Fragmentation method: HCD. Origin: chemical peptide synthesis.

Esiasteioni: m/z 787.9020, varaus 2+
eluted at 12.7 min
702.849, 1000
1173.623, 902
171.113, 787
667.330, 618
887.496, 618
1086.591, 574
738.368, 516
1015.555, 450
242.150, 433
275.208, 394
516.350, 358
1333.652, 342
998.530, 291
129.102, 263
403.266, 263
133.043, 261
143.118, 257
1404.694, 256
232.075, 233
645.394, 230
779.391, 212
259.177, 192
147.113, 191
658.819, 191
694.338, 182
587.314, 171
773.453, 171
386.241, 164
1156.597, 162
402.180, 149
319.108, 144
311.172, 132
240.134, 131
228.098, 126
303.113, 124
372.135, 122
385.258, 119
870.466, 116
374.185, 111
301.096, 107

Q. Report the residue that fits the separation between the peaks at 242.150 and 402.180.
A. They sit 160.030 apart, and that matches cysteine (C) with carbamidomethylation (residue mass 160.031).

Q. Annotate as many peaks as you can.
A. [(147.113, "y1 +K"), (275.208, "y2 +K"), (403.266, "y3 +Q"), (516.350, "y4 +L"), (645.394, "y5 +E"), (773.453, "y6 +Q"), (887.496, "y7 +N"), (1015.555, "y8 +Q"), (1086.591, "y9 +A"), (1173.623, "y10 +S"), (587.314, "y10²⁺"), (1333.652, "y11 +C[Carbamidomethyl]"), (667.330, "y11²⁺"), (1404.694, "y12 +A"), (702.849, "y12²⁺"), (738.368, "y13²⁺ +A"), (171.113, "b2 +VA"), (242.150, "b3 +A"), (402.180, "b4 +C[Carbamidomethyl]"), (129.102, "y1-H2O"), (385.258, "y3-H2O"), (386.241, "y3-NH3"), (870.466, "y7-NH3"), (998.530, "y8-NH3"), (1156.597, "y10-NH3"), (658.819, "y11-NH3²⁺"), (694.338, "y12-NH3²⁺"), (143.118, "a2"), (374.185, "a4"), (779.391, "precursor-NH3²⁺"), (232.075, "internal AC[Carbamidomethyl]"), (301.096, "internal AC[Carbamidomethyl]S-H2O"), (303.113, "internal AAC[Carbamidomethyl]"), (319.108, "internal AC[Carbamidomethyl]S"), (133.043, "imm(C(cam))")]

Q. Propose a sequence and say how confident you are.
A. VAAC[Carbamidomethyl]SAQNQELQKK
Match confidence: firm, 99%
Next best: none

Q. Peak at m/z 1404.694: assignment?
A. Peak m/z 1404.694 -> y12: the last 12 residues (ACSAQNQELQKK), charge 1+.